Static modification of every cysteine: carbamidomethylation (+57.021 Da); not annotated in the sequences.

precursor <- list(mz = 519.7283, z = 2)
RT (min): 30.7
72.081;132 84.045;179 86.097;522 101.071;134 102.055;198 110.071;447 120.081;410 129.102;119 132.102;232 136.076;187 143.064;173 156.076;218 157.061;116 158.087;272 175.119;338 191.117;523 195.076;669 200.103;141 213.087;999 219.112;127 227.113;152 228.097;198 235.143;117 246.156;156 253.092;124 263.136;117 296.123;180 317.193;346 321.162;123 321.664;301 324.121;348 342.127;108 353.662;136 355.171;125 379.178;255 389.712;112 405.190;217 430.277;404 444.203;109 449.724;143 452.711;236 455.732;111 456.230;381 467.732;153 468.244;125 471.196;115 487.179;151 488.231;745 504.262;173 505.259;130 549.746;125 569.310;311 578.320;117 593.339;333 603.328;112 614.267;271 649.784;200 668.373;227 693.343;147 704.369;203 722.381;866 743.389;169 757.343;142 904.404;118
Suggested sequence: AFDHVM[Oxidation]M[Oxidation]R
Probability correct: 90%
PTMs: oxidation on M6 and oxidation on M7
Bonds covered: 3 of 7
Organism: Amycolatopsis mediterranei
Measured neutral mass: 1037.442 Da
Order taken from the database: A1-F2, D3-H4, V5-M7
Assigned peaks: 72.081 imm. V, 110.071 imm. H, 120.081 imm. F, 175.119 y1, 191.117 a2, 219.112 b2, 405.190 y3-64, 471.196 b4, 504.262 y4-64

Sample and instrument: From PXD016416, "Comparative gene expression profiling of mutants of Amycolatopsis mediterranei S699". Biological source: Amycolatopsis mediterranei S699. Experimental condition: material: cells. Protein digestion was performed with trypsin. These spectra were measured on Q Exactive.